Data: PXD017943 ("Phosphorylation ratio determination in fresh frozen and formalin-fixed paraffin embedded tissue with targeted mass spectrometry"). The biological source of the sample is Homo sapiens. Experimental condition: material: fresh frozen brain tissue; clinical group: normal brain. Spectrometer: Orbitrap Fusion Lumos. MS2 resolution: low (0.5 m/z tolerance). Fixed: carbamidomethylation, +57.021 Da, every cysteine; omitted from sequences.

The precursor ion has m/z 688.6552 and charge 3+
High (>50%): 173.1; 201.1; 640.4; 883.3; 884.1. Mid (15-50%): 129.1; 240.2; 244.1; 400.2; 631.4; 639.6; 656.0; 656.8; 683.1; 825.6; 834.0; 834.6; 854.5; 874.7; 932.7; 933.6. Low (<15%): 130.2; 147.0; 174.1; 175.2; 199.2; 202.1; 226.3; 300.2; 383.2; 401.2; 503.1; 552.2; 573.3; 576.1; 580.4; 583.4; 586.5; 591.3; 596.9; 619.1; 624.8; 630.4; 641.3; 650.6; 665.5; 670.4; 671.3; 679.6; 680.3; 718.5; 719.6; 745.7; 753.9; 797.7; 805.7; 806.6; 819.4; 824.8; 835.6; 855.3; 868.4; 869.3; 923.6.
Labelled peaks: 175.2 = y1, 400.2 = y3, 718.5 = y13^2+, 753.9 = y14^2+, 797.7 = y15^2+, 854.5 = y17^2+, 883.3 = y18^2+, 932.7 = y19^2+, 201.1 = b2, 300.2 = b3, 650.6 = b15^2+, 173.1 = a2, 383.2 = y3-NH3 or y6^2+, 401.2 = y3 M+1
Peptide call: TVVGGGSAAGEGEARPST[Phospho]PQR
ID confidence: 70%
Other contenders: TVVGGGSAAGEGEARPS[Phospho]TPQR [25%]
From protein: XK-related protein 4 (XKR4, Q5GH76) | Protein's organism: Homo sapiens